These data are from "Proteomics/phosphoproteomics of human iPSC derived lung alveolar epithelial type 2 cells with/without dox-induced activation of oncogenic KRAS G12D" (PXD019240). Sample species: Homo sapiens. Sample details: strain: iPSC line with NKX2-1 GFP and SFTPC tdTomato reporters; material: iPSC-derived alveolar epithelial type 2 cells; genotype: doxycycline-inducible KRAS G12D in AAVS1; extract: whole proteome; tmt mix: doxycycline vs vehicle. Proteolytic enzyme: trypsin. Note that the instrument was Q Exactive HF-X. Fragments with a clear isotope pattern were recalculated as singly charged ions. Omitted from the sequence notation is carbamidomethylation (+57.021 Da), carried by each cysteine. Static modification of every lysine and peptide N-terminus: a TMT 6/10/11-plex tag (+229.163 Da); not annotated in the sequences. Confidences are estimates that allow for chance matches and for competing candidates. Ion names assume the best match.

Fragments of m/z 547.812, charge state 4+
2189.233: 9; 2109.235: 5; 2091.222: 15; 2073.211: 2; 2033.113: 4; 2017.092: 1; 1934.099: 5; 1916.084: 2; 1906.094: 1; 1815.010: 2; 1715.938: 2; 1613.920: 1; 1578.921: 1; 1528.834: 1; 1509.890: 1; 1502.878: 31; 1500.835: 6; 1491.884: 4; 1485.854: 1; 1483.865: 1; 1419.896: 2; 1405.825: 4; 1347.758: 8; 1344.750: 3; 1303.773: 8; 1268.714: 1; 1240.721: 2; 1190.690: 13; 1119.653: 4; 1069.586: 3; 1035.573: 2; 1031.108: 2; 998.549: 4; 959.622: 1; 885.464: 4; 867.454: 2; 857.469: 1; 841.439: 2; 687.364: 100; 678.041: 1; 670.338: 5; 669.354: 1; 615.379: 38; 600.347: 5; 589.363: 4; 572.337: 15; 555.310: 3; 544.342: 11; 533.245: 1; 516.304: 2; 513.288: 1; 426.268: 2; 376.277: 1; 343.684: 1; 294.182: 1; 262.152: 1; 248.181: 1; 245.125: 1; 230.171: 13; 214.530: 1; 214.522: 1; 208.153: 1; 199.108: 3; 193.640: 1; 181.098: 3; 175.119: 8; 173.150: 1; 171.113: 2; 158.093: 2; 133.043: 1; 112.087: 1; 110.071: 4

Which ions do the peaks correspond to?
y1 +R at 175.119, y2 +S at 262.152, y6 at 959.622, y7 +C at 1119.653, y8 +A at 1190.690, y9 +I at 1303.773, b1²⁺ +R at 193.640, b3 +GE at 572.337, b4 +D at 687.364, b6 +PT at 885.464, b7 +I at 998.549, b8 +A at 1069.586, y1-NH3 at 158.093, y2-NH3 at 245.125, y11-H2O at 1483.865, b2-NH3 at 426.268, b3-NH3 at 555.310, b4-H2O at 669.354, b4-NH3 at 670.338, b6-H2O at 867.454, a3 at 544.342, a6 at 857.469, int. PT-CO at 171.113, int. PT-H2O at 181.098, int. PT at 199.108, immonium R-NH3 at 112.087, immonium C(cam) at 133.043, tag ion at 230.171

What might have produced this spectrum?
RGEDPTIACQKVISR (0.99)